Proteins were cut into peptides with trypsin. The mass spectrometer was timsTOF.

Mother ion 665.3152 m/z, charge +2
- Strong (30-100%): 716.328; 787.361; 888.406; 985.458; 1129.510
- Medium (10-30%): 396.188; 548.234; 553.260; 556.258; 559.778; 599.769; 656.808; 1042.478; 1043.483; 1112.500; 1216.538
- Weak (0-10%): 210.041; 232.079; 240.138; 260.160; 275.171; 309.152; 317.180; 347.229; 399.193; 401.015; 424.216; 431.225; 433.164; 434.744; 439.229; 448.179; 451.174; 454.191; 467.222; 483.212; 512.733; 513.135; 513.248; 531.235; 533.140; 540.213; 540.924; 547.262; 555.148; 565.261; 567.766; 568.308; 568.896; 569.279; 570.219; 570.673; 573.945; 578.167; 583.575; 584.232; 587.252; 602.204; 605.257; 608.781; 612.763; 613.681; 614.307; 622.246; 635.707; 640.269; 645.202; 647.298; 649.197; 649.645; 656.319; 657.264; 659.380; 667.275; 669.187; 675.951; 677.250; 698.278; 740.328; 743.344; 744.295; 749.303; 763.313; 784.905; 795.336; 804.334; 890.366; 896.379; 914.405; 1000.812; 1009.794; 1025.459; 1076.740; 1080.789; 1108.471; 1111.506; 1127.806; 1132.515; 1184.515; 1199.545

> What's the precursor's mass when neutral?
The value is 1328.616 Da, the product of (m/z − 1.00728) and 2.

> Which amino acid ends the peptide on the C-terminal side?
Residue: lysine (K).

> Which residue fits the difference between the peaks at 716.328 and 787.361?
The gap comes to 71.033. The residue that fits is alanine (A), residue mass 71.037.

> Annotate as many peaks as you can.
985.458 y9, 716.328 y6, 1129.510 y11, 888.406 y8, 787.361 y7, 1112.500 y11-NH3, 553.260 y5, 556.258 y11-H2O^2, 1216.538 y12, 1042.478 y10, 548.234 internal PTAYD, 656.808 prec-NH3^2, 599.769 y12-H2O^2, 275.171 y3, 512.733 y10-H2O^2, 565.261 y11^2, 656.319 prec-H2O^2, 608.781 y12^2, 260.160 a3, 614.307 b7, 1111.506 y11-H2O, 1025.459 y10-NH3, 424.216 b5-H2O

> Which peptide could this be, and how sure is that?
LSSGPTAYDYAGK
Chance of being right: 0.99

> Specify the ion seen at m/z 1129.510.
Peak at m/z 1129.510, assigned y11: the last 11 residues (SGPTAYDYAGK), charge 1+.

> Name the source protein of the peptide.
Cytochrome c oxidase subunit 7A2-like, mitochondrial (COX7A2L, Q3T061), residues 45 to 57.

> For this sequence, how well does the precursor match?
The m/z calculates to 665.3197, so the error is -6.8 ppm.

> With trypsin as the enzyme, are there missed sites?
It has none.